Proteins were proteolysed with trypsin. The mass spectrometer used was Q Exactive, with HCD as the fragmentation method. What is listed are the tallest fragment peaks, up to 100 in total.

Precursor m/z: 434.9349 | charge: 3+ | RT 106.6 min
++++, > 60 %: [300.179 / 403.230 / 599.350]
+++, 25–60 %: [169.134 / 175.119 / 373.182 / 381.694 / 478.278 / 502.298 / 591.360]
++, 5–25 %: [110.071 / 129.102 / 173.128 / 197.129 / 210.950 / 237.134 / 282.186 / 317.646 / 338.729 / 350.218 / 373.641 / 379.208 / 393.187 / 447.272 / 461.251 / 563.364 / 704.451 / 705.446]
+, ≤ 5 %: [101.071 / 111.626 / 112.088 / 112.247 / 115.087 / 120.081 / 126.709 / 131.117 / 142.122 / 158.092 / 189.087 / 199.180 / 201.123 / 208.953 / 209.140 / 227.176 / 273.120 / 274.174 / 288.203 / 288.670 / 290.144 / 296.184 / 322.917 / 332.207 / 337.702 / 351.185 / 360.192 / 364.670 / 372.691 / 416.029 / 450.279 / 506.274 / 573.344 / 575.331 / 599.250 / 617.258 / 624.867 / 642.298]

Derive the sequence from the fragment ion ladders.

With a charge of 3+, the precursor at m/z 434.9349 amounts to 1301.783 Da as a neutral molecule.

The y ions, taken from the C-terminus, build up from water plus a proton (19.018):
y1 175.119: +156.101 = R
y2 290.144: +115.025 = D
y3 403.230: +113.086 = L/I
y4 502.298: +99.068 = V
y5 599.350: +97.052 = P
What remains between the final y ion and the whole peptide (MH+)? 703.44 = residues left unassigned

We read the b series from the N-terminus, starting from a proton (1.007):
b 379.208: +378.201 = residues left unassigned
b 478.278: +99.070 = V
b 591.360: +113.082 = L/I
b 704.451: +113.091 = L/I

Partial sequence: [378.201 Da]VLLPVLDR. L stands for leucine or isoleucine, which have the same mass.

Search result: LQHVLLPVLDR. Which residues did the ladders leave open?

LQH weighs 378.202, for the gap of 378.201.
The whole peptide comes to 1301.782 Da, against 1301.783 measured.

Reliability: secure, 99%
Peak annotations: Q immonium at 101.071 | H immonium at 110.071 | R-NH3 immonium at 112.088 | y1-NH3 at 158.092 | int. PV-CO at 169.134 | y1 at 175.119 | int. PV at 197.129 | int. LL-CO at 199.180 | int. HV-CO at 209.140 | int. LL at 227.176 | int. HV at 237.134 | y2-NH3 at 273.120 | y2 at 290.144 | b5++ at 296.184 | y5++ at 300.179 | int. HVL at 350.218 | b3 at 379.208 | y3 at 403.230 | a4 at 450.279 | b4-NH3 at 461.251 | b4 at 478.278 | y4 at 502.298 | a5 at 563.364 | b5-H2O at 573.344 | b5 at 591.360 | y5 at 599.350 | b6 at 704.451